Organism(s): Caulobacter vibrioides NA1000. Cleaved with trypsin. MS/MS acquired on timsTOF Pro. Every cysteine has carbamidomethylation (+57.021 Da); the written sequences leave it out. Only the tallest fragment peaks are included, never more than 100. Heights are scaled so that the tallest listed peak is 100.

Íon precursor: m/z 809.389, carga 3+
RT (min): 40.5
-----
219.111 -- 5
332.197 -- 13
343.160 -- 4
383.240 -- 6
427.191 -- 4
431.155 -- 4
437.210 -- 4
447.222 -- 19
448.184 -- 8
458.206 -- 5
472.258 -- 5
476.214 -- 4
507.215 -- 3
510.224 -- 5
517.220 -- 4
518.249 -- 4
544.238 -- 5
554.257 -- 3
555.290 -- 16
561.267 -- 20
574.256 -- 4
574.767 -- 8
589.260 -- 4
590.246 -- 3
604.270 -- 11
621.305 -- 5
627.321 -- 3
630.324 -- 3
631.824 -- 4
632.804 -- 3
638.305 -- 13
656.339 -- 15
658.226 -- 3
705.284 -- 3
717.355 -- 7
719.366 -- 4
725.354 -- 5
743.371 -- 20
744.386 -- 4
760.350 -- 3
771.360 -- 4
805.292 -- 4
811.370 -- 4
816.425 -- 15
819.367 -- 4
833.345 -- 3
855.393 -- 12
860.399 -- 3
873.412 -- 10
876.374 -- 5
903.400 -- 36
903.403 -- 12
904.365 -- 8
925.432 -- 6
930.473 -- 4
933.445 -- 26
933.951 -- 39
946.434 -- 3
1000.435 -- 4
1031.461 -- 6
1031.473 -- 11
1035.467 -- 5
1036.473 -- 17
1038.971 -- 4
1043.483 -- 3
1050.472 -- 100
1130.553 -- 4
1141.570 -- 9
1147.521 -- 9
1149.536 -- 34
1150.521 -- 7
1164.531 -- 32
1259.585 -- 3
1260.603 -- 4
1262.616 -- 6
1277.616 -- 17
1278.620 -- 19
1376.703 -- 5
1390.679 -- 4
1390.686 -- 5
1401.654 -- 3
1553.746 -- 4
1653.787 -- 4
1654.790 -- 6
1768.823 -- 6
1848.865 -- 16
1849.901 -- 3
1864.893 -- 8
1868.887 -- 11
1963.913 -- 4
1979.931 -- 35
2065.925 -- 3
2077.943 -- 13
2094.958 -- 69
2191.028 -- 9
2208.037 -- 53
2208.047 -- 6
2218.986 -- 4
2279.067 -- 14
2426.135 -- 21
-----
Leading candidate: FALDNPNTYQLVFCSTGDHVK (99%)
Molecular formula: C108H160N28O34S
Monoisotopic mass: 2425.1372 Da
Share of listed intensity explained: 72%
Bond coverage: 17 of 20
Taxon: Caulobacter vibrioides
Neutral mass: 2425.145 Da
Fragment matches: 383.240 = y3; 555.290 = y5; 656.339 = y6; 743.371 = y7; 903.400 = y8; 1050.472 = y9; 1149.536 = y10; 1262.616 = y11; 1390.679 = y12; 1553.746 = y13; 1654.790 = y14; 1768.823 = y15; 933.445 = y16^2+; 1979.931 = y17; 2094.958 = y18; 2208.037 = y19; 2279.067 = y20; 219.111 = b2; 332.197 = b3; 447.222 = b4; 561.267 = b5; 873.412 = b8; 1036.473 = b9; 1164.531 = b10; 1277.616 = b11; 725.354 = y7-H2O; 517.220 = y9-NH3^2+; 1848.865 = y16-NH3; 2077.943 = y18-NH3; 1038.971 = y18-H2O^2+; 2191.028 = y19-NH3; 544.238 = b5-NH3; 855.393 = b8-H2O; 1260.603 = b11-NH3; 2426.135 = p; 343.160 = internal-LDN; 427.191 = internal-NPNT; 476.214 = internal-PNTY; 604.270 = internal-PNTYQ; 717.355 = internal-PNTYQL; 933.951 = y16^2+ isotope; 1278.620 = b11 isotope